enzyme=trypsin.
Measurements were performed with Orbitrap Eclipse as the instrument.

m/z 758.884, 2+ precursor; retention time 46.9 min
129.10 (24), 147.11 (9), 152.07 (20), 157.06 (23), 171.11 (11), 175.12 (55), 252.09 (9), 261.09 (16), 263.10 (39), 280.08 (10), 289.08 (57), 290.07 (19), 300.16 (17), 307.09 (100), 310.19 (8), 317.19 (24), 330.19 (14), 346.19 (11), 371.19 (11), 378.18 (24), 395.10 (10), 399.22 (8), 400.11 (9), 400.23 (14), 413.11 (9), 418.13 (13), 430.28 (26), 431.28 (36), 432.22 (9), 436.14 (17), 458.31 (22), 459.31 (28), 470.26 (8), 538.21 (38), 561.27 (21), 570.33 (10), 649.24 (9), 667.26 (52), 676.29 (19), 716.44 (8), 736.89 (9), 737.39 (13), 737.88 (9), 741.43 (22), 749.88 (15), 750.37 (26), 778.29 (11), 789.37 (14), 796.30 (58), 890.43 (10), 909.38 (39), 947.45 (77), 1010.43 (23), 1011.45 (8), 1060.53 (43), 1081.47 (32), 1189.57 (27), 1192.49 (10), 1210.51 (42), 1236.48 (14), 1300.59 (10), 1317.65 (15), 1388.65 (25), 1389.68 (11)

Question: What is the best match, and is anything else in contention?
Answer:
  KAQELGTLDEDAAR	99%

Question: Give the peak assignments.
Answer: 175.12 y1 +R, 317.19 y3 +AA, 432.22 y4 +D, 561.27 y5 +E, 676.29 y6 +D, 789.37 y7 +L, 890.43 y8 +T, 947.45 y9 +G, 1060.53 y10 +L, 1189.57 y11 +E, 570.33 b5, 310.19 b3-H2O, 749.88 precursor-H2O++, 750.37 precursor-NH3++, 300.16 internal ELG, 371.19 internal QEL